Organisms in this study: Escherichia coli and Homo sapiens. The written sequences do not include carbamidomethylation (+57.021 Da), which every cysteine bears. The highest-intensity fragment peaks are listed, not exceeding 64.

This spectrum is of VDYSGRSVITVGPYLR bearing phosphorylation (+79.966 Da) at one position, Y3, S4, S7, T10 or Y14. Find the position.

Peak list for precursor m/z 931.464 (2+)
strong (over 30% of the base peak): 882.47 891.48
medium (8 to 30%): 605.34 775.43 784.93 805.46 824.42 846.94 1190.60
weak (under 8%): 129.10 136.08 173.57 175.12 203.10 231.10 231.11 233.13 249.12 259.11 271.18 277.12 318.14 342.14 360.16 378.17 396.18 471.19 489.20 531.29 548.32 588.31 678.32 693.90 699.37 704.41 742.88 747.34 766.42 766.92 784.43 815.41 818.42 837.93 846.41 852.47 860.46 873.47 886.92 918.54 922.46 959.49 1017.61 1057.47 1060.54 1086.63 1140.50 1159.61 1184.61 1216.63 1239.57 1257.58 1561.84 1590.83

The peptide is VDYSGRS(ph)VITVGPYLR; the site is S7. ion(s): b6 at 678.32, y12++ at 699.37 and y10 at 1184.61 | fits: S7 | does not fit: S4. The site that agrees with y7 at 805.46, y8 at 918.54 and y9 at 1017.61 is S7 and not T10. b3 at 378.17, b6 at 678.32 and y10 at 1184.61 can be matched with the modification on S7, but not with it on Y3.

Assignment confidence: high
Matched peaks: y1 at 175.12, y4 at 548.32, y5 at 605.34, y6 at 704.41, y7 at 805.46, y8 at 918.54, y9 at 1017.61, y10 at 1184.61, y12++ at 699.37, y13++ at 742.88, y14++ at 824.42, b3 at 378.17, b6 at 678.32, b9 at 1057.47, b11 at 1257.58, y2-NH3 at 271.18, y4-NH3 at 531.29, y5-NH3 at 588.31, y10-H3PO4 at 1086.63, y13-H3PO4++ at 693.90, y14-H3PO4++ at 775.43, y14-H2O++ at 815.41, b3-H2O at 360.16, b7-H3PO4 at 747.34, b8-H3PO4 at 846.41, b9-H3PO4 at 959.49, b10-H3PO4 at 1060.54, b10-H2O at 1140.50, b11-H3PO4 at 1159.61, b11-H2O at 1239.57, b12-H3PO4 at 1216.63, prec-H3PO4++ at 882.47, prec-H2O++ at 922.46, int GPY at 318.14, imm Y at 136.08